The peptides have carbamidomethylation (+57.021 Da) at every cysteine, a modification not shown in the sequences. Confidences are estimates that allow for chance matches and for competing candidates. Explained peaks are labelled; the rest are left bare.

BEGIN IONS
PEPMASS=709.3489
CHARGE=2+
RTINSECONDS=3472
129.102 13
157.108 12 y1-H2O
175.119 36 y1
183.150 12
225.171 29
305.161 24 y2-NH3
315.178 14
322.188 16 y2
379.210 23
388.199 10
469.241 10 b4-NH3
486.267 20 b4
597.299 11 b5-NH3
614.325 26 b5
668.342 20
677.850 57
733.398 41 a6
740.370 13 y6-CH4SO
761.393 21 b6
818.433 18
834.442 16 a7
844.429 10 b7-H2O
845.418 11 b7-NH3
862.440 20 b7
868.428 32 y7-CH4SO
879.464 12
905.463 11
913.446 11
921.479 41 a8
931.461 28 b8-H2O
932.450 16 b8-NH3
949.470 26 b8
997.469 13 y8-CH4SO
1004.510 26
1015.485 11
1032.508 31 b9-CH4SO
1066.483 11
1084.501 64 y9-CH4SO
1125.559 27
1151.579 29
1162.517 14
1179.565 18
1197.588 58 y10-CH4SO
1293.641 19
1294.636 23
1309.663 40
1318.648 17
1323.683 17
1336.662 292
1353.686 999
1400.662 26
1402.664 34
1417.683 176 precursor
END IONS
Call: RISEQFTSM(ox)FR
Probability: 0.90
Other candidates: none found
Modifications: oxidation on M9
Molecular formula: C61H96N18O19S
Intensity explained: 30%
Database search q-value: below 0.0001
Order not fixed by the main ion series: R1-E4

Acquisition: Sample details: organism: Cuerna striata; material: spermatostyles (pooled from several males); extract: SDS-PAGE gel slice, in-gel tryptic digest; fraction: gel slice 3. Protease for the digest: trypsin. Which instrument? Orbitrap Fusion Lumos.